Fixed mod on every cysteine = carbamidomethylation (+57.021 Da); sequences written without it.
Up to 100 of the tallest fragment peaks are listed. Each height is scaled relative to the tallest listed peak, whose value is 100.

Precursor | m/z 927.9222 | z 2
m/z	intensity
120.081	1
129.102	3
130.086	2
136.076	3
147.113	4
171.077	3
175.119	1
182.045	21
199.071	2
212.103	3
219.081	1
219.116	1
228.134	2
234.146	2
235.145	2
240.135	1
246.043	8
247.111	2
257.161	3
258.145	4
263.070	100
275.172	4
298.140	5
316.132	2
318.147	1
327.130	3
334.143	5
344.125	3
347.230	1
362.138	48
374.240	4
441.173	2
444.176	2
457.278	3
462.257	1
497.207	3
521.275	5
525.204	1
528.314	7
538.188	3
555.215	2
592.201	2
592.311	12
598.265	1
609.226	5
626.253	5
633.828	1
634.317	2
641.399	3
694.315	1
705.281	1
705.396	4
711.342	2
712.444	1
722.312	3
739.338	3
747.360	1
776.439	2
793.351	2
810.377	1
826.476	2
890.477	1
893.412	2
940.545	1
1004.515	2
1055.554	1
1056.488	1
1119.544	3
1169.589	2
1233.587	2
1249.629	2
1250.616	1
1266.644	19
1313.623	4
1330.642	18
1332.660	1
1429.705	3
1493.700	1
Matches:
- DM[+15.9949]VYPNDNNAIAM[+15.9949]VQK 99%
Chemical formula: C77H123N21O28S2
Backbone bonds with an ion: 14 of 15
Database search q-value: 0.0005
Peak identities: 129.102 -> y1-H2O, 130.086 -> y1-NH3, 136.076 -> imm Y, 147.113 -> y1, 199.071 -> b2-CH4SO, 212.103 -> int PN, 219.081 -> int AM[+15.9949], 219.116 -> int M[+15.9949]V-CO, 228.134 -> int VQ, 247.111 -> int M[+15.9949]V, 257.161 -> y2-H2O, 258.145 -> y2-NH3, 263.070 -> b2, 275.172 -> y2, 298.140 -> b3-CH4SO, 318.147 -> int AM[+15.9949]V, 327.130 -> int PND, 334.143 -> a3, 344.125 -> b3-H2O, 362.138 -> b3, 374.240 -> y3, 441.173 -> int PNDN, 457.278 -> y4-CH4SO, 497.207 -> a4, 521.275 -> y4, 525.204 -> b4, 528.314 -> y5-CH4SO, 555.215 -> int PNDNN, 592.311 -> y5, 626.253 -> int PNDNNA, 641.399 -> y6-CH4SO, 705.396 -> y6, 747.360 -> y13++, 776.439 -> y7, 826.476 -> y8-CH4SO, 890.477 -> y8, 1004.515 -> y9, 1055.554 -> y10-CH4SO, 1119.544 -> y10, 1169.589 -> y11-CH4SO, 1233.587 -> y11, 1266.644 -> y12-CH4SO, 1313.623 -> y12-NH3, 1330.642 -> y12, 1429.705 -> y13-CH4SO, 1493.700 -> y13

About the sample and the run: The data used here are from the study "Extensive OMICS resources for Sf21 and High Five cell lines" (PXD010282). The study covers Spodoptera frugiperda and Trichoplusia ni. Experimental condition: strain: Sf21; material: cells; extract: tryptic peptides, high pH reversed-phase prefractionated; method: MaxQuant Andromeda peak list, HCD FTMS. Digestion protease: trypsin. Peaks come from MaxQuant's processed lists, in which most multiply charged fragments are given as 1+.